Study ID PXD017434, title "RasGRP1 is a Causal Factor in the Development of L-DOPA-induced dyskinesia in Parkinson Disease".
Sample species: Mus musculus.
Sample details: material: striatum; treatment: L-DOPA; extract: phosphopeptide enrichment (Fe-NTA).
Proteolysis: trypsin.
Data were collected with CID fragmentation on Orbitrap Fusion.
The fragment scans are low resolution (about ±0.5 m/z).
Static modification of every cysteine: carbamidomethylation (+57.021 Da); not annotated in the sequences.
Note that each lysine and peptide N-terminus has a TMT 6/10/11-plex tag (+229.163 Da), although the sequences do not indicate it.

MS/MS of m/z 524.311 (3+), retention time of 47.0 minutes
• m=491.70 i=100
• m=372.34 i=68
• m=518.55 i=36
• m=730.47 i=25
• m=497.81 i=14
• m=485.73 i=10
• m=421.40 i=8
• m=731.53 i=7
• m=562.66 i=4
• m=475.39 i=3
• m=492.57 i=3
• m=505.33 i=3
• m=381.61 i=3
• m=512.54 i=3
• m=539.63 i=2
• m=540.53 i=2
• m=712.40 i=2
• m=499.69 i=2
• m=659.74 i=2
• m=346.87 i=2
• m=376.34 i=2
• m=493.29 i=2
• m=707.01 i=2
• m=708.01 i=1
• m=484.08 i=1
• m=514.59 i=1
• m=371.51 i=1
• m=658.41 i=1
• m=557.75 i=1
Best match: SKS(+79.97)PASVK
Chance of being right: 90%
Other candidates: S(+79.97)KSPASVK (5%)
Same sequence; the site is what is uncertain.
Modifications: phosphorylation on S3
Chemical formula: C58[13C]12H123N13[15N]3O21P
Explained intensity: 79%
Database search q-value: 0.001
Order taken from the database: S1-S3, P4-A5, V7-K8
Annotated peaks, assuming the first:
• m=491.70 i=100 (precursor-H3PO4 3+)
• m=372.34 i=68 (b3-H3PO4 2+)
• m=518.55 i=36 (precursor-H2O 3+)
• m=730.47 i=25 (y5)
• m=497.81 i=14 (none)
• m=485.73 i=10 (none)
• m=421.40 i=8 (none)
• m=731.53 i=7 (y5 iso1)
• m=562.66 i=4 (none)
• m=475.39 i=3 (y2)
• m=492.57 i=3 (none)
• m=505.33 i=3 (b5 2+)
• m=381.61 i=3 (none)
• m=512.54 i=3 (none)
• m=539.63 i=2 (none)
• m=540.53 i=2 (none)
• m=712.40 i=2 (y5-H2O)
• m=499.69 i=2 (none)
• m=659.74 i=2 (none)
• m=346.87 i=2 (none)
• m=376.34 i=2 (none)
• m=493.29 i=2 (none)
• m=707.01 i=2 (none)
• m=708.01 i=1 (none)
• m=484.08 i=1 (none)
• m=514.59 i=1 (none)
• m=371.51 i=1 (none)
• m=658.41 i=1 (none)
• m=557.75 i=1 (none)